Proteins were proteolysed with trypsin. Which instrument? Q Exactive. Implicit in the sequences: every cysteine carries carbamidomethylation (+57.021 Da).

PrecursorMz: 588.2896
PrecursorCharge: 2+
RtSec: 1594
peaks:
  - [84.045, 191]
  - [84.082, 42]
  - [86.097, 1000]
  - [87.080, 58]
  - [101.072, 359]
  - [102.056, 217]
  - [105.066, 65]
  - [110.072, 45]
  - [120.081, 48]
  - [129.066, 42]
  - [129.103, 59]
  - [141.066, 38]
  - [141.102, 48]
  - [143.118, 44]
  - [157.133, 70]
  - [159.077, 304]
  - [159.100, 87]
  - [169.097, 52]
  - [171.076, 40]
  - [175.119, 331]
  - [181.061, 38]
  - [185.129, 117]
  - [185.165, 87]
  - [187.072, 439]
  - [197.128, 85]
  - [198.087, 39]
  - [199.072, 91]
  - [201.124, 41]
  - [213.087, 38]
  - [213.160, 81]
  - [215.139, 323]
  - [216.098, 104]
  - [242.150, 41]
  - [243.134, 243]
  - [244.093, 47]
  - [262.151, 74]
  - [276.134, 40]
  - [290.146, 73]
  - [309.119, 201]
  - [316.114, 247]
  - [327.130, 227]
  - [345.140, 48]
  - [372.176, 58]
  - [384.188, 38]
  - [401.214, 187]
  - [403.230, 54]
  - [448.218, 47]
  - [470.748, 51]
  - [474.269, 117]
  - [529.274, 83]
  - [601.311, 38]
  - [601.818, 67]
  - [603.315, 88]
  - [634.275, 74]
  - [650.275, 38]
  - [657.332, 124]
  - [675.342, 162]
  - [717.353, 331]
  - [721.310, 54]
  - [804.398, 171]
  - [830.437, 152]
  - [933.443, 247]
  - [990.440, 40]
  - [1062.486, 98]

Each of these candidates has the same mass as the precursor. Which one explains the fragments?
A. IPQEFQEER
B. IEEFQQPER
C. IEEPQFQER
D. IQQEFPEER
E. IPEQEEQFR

Answer: B

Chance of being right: 99%
Fragment annotation: [(84.045, "Imm-E-H2O"), (86.097, "Imm-L/I"), (101.072, "Imm-Q"), (102.056, "Imm-E"), (120.081, "Imm-F"), (175.119, "y1"), (215.139, "a2"), (243.134, "b2"), (372.176, "b3"), (384.188, "y3-NH3"), (401.214, "y3"), (529.274, "y4"), (657.332, "y5"), (804.398, "y6"), (933.443, "y7"), (1062.486, "y8")]